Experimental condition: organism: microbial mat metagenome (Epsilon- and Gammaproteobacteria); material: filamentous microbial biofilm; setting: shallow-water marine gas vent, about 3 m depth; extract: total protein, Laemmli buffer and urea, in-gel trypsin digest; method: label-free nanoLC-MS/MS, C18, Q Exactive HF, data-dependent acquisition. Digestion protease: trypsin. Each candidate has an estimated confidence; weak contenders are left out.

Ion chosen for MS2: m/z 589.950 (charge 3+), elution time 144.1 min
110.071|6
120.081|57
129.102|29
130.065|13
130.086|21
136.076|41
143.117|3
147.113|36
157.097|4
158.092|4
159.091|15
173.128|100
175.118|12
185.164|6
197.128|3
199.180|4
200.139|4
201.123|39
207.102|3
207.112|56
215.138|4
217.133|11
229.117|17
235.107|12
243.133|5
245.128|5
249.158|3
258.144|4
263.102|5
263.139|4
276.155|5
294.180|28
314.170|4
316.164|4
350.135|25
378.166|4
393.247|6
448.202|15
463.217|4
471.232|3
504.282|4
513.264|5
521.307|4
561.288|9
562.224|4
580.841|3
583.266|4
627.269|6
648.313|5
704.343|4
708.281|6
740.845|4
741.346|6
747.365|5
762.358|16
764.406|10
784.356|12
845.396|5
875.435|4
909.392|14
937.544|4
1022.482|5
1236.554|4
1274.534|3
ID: SLSPFAYSEGWQVFK + a sodium ion in place of a proton (+21.982 Da) (site open), probable, 90%
Peak identities: y1 +K at 147.11; y2 +F at 294.18; y3 +V at 393.25; y3^2 at 197.13; y4 +Q at 521.31; y6 +GW at 764.41; y9^2 +YSE[Cation:Na] at 583.27; y10 +A at 1236.55; y12^2 +PF at 740.85; y13^2 +S at 784.36; b2 +SL at 201.12; y1-H2O at 129.10; y1-NH3 at 130.09; y4-NH3 at 504.28; a2 at 173.13; internal AY-CO at 207.11; internal PF-CO at 217.13; internal AY at 235.11; internal PF at 245.13; internal PFA at 316.16; internal GWQV at 471.23; Imm-F at 120.08; Imm-Y at 136.08; Imm-W at 159.09; y12^2 isotope at 741.35